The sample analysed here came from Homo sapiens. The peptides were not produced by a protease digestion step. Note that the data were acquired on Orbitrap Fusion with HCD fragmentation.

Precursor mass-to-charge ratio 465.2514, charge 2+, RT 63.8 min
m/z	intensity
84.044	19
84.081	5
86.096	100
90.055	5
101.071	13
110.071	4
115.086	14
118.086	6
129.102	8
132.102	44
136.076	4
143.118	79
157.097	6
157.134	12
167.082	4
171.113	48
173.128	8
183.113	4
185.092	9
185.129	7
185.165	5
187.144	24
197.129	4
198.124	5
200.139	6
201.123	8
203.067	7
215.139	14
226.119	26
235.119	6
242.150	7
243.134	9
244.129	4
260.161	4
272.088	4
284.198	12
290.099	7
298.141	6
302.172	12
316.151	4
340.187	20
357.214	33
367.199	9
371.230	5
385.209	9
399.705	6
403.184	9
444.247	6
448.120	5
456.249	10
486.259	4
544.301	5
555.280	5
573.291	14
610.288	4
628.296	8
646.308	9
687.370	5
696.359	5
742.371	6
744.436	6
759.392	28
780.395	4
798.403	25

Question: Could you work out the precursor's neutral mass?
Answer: 928.488 Da [(m/z − 1.00728) × 2].

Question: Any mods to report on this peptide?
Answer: No.

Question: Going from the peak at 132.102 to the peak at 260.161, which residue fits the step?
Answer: Gap 128.059: glutamine (Q), residue mass 128.059.

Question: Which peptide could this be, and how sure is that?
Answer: AVLSDSPQL
Confidence: near certain

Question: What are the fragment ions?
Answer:
84.04  immonium Q-NH3
86.10  immonium L/I
101.07  immonium Q
132.10  y1
143.12  a2
157.10  internal SP-CO
167.08  internal SP-H2O
171.11  b2
173.13  internal LS-CO
183.11  internal LS-H2O
185.09  internal SP
198.12  internal PQ-CO
201.12  internal LS
203.07  internal SD
226.12  internal PQ
242.15  y2-H2O
243.13  y2-NH3
260.16  y2
272.09  internal SDS-H2O
284.20  b3
290.10  internal SDS
298.14  internal LSD-H2O
316.15  internal LSD
340.19  y3-NH3
357.21  y3
371.23  b4
403.18  internal LSDS
444.25  y4
456.25  prec-H2O(2+)
486.26  b5
555.28  b6-H2O
573.29  b6
628.30  y6-H2O
646.31  y6
742.37  y7-NH3
759.39  y7
780.40  b8-H2O
798.40  b8

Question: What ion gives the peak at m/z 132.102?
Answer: m/z 132.102 corresponds to y1, i.e. the last residue (L), charge 1+.

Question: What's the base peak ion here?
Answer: Ion: immonium L/I. m/z: 86.096. Corresponds to the immonium ion of leucine or isoleucine.

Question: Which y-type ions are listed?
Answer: y1, y2, y3, y4, y6 and y7.

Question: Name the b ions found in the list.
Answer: b2, b3, b4, b5, b6 and b8.